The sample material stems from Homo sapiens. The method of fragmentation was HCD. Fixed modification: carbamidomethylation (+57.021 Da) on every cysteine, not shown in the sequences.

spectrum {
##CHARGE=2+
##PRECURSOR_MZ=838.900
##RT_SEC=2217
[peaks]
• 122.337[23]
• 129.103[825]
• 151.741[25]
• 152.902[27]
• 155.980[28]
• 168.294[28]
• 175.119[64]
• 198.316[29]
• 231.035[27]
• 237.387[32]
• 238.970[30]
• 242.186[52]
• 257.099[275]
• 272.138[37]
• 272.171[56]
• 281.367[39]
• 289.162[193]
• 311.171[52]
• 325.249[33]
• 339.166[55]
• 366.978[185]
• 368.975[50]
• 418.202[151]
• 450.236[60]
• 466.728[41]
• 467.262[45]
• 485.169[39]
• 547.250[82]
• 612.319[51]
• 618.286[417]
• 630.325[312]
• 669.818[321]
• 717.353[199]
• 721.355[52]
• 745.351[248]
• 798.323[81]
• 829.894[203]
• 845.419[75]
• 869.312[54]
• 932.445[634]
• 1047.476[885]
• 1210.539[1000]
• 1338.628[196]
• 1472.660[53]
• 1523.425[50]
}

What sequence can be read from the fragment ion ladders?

The neutral mass calculated from the precursor m/z 838.900 and charge 2+ is 1675.785 Da.

The y series goes from the C-terminus, and its starting value is water plus a proton (19.018):
y1 175.119: +156.101 = R
y2 289.162: +114.043 = N
y3 418.202: +129.040 = E
y4 547.250: +129.048 = E
y5 618.286: +71.036 = A
y6 717.353: +99.067 = V
y7 845.419: +128.066 = Q
y8 932.445: +87.026 = S
y9 1047.476: +115.031 = D
y10 1210.539: +163.063 = Y
Last y ion to MH+: 466.25 = a gap that this step does not resolve

b fragments, read from the N-terminus, starting with one proton (1.007):
b ion 311.171: +310.164 = a gap that this step does not resolve
b ion 630.325: +319.154 = tentatively R + Y, order unknown
b ion 745.351: +115.026 = D

Joining the ladders at b 311.171 and y 1210.539: 156.09 = R

The steps fix [310.164]RYDSQVAEENR, where a mass stands for residues that they leave open.

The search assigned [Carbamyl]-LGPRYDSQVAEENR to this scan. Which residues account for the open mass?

310.164 Da is [Carbamyl]-LGP, whose residues add up to 310.164.
Whole peptide: calculated 1675.791 Da, measured 1675.785.

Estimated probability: 90%
Ion assignments: {"y10": 1210.539, "y9": 1047.476, "a1": 129.103, "y8": 932.445, "y5": 618.286, "b5": 630.325, "b6": 745.351, "precursor-18^2": 829.894, "y6": 717.353, "y2": 289.162, "y3": 418.202, "y4": 547.250, "y7": 845.419, "y1": 175.119, "b3": 311.171, "b5-18": 612.319, "y8^2": 466.728, "y2-17": 272.138}